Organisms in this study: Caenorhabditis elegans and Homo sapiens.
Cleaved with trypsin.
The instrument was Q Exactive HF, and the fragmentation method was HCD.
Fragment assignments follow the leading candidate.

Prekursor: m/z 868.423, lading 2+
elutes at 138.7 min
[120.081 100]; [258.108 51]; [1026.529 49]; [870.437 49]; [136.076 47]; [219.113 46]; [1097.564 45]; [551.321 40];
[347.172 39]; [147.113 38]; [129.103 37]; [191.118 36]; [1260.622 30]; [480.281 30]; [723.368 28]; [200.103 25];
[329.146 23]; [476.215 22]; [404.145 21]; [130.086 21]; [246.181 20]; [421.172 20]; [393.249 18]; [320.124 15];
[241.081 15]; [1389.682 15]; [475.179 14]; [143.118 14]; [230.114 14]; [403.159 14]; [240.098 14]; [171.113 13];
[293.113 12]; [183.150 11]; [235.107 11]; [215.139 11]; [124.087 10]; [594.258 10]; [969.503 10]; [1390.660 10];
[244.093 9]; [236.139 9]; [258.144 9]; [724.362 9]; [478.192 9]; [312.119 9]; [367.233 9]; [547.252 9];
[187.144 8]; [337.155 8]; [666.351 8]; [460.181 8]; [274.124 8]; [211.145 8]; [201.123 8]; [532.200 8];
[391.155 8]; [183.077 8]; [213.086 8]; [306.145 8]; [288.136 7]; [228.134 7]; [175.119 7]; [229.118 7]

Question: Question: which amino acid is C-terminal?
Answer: K = lysine.

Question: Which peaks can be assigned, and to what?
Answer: 147.113 = y1 +K, 246.181 = y2 +V, 393.249 = y3 +F, 480.281 = y4 +S, 551.321 = y5 +A, 666.351 = y6 +D, 723.368 = y7 +G, 870.437 = y8 +F, 969.503 = y9 +V, 1026.529 = y10 +G, 1097.564 = y11 +A, 1260.622 = y12 +Y, 1389.682 = y13 +E, 219.113 = b2 +FA, 347.172 = b3 +Q, 476.215 = b4 +E, 129.103 = y1-H2O, 130.086 = y1-NH3, 191.118 = a2, 200.103 = int. AQ, 228.134 = int. AGV, 230.114 = int. QE-CO, 235.107 = int. YA, 240.098 = int. QE-H2O, 244.093 = int. GDA, 258.108 = int. QE, 288.136 = int. ASF-H2O, 293.113 = int. EY, 306.145 = int. ASF, 320.124 = int. FGD, 329.146 = int. AQE, 403.159 = int. QEY-H2O, 421.172 = int. QEY, 120.081 = F immonium, 136.076 = Y immonium

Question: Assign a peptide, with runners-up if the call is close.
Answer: FAQEYAGVFGDASFVK
Confidence: 99%

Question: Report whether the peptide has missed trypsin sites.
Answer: Zero.